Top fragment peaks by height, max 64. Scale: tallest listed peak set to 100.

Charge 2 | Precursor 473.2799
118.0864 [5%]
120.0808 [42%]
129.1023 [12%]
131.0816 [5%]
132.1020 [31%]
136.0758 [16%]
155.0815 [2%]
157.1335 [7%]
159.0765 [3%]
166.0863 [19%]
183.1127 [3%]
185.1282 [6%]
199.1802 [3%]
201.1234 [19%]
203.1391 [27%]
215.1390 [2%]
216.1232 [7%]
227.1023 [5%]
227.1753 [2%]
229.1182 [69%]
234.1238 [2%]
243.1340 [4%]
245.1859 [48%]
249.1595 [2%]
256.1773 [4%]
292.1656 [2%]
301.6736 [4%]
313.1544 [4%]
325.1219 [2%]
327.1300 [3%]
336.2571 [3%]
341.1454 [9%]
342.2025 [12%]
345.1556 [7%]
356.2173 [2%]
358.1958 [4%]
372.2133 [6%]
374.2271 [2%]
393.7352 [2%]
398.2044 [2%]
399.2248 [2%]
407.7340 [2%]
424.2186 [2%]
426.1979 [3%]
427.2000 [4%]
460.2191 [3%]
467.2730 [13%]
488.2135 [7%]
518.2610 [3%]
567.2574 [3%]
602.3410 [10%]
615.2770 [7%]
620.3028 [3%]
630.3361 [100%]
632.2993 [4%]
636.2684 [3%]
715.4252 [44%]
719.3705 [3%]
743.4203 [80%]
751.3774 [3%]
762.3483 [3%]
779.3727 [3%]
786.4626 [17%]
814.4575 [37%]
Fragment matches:
132.1020 → y1
136.0758 → immonium Y
155.0815 → int. PG
185.1282 → y2-18
203.1391 → y2
256.1773 → b2
372.2133 → b7^2+
407.7340 → b8^2+
467.2730 → b5
602.3410 → a6
630.3361 → b6
715.4252 → a7
743.4203 → b7
786.4626 → a8
814.4575 → b8
Match: RVPGGYLAL
Probability: 0.99
Modified residues: none
Monoisotopic mass: 944.5444 Da
Mass error: +0.9 ppm
Explained intensity: 51%
Bond coverage: 5 of 8
Source protein: Protein arginine N-methyltransferase 9 (PRMT9, Q6P2P2)
Protein positions: 359-367
Order not fixed by the main ion series: R1-V2, P3-G5

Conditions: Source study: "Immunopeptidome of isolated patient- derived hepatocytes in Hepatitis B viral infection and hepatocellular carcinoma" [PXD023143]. This sample is of Homo sapiens origin. Sample details: extract: HLA-I bound peptides (immunoprecipitation). Take into account that no protease digestion was applied to these peptides. Instrument: Orbitrap Fusion Lumos; fragmentation: HCD.